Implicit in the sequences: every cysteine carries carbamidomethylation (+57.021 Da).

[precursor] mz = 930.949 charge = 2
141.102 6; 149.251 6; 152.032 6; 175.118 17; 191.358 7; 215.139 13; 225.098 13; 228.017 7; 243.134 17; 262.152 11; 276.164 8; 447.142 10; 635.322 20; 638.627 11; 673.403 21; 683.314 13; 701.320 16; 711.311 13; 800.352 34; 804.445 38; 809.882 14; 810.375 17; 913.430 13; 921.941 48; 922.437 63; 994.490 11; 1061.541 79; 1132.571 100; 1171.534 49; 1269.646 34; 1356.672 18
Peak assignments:
1132.571 y(10)
1061.541 y(9)
922.437 precursor-NH3(2+)
921.941 precursor-H2O(2+)
804.445 y(7)
1269.646 y(11)
800.352 b(7)
673.403 y(6)
635.322 y(11)(2+)
1356.672 y(12)
175.118 y(1)
243.134 b(2)
809.882 y(14)(2+)
711.311 b(6)-H2O
215.139 a(2)
225.098 int(SH)
262.152 y(2)
Peptide: ELFDSHAEQMAQVISR
Certainty: almost certain
PTMs: none
Theoretical neutral mass: 1859.8836 Da
Matched intensity: 76%
Bonds covered: 9 of 15
Protein match: N-succinylglutamate 5-semialdehyde dehydrogenase (B9G79_17635, A0A1Z3NCT5)
Residues: 82-97
Observed mass: 1859.883 Da
Order taken from the database: E1-L2, F3-D4, E8-Q9, A11-I14

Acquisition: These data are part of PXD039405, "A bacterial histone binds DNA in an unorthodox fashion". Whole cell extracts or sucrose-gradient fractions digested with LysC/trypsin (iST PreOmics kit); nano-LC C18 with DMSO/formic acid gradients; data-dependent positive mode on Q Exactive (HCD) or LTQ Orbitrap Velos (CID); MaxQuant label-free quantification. Experimental condition: organism: Bdellovibrio bacteriovorus; material: cells; extract: whole cell extract; method: Q Exactive, HCD, 120 min gradient. The protease used was trypsin. These are HCD spectra.